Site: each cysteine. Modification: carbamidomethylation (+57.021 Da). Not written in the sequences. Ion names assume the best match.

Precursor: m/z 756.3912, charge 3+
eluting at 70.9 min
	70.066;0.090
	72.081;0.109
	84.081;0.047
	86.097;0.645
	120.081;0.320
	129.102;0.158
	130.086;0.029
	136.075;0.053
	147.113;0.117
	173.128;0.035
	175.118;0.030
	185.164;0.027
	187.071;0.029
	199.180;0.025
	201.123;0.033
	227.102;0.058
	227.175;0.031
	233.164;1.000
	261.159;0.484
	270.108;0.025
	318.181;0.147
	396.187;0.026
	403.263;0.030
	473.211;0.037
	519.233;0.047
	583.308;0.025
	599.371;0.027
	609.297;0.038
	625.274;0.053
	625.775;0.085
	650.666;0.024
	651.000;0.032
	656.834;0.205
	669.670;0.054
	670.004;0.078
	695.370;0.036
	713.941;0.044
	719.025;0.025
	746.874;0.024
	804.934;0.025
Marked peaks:
| m/z | ion |
|---|---|
| 70.066 | immonium P |
| 72.081 | immonium V |
| 84.081 | immonium K-NH3 |
| 86.097 | immonium L/I |
| 120.081 | immonium F |
| 129.102 | y1-H2O |
| 130.086 | y1-NH3 |
| 136.075 | immonium Y |
| 147.113 | y1 |
| 233.164 | a2 |
| 261.159 | b2 |
| 270.108 | GPD internal |
| 318.181 | b3 |
| 403.263 | y4 |
| 650.666 | y18+++ |
| 651.000 | y18+++ iso1 |
| 669.670 | y19+++ |
| 670.004 | y19+++ iso1 |
| 695.370 | y6 |
| 804.934 | y15++ |
Top candidate: LFGPDETESNKLAAVYEAGKK (fairly confident)
Molecular formula: C101H159N25O34; Intensity explained: 79%; Bonds covered: 6 of 20; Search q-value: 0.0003; From protein: Phosphoketolase (CNAG_06923, J9VR37); Observed mass: 2266.152 Da; Residues the ladder does not order: L1-F2, P4-E6, T7-V15, Y16-E17, A18-K20

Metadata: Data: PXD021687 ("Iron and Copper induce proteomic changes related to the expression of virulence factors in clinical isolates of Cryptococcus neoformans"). Organism(s): Cryptococcus neoformans VNI. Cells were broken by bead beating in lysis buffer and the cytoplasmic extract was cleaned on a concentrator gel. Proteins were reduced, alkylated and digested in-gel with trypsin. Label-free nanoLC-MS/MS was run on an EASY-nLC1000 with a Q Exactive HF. Sample conditions: strain: clinical isolate 2807 (VNI); material: cytoplasmic protein extract of yeast cells; medium: minimal medium. Enzyme: trypsin. Tandem mass spectra were obtained on Q Exactive HF.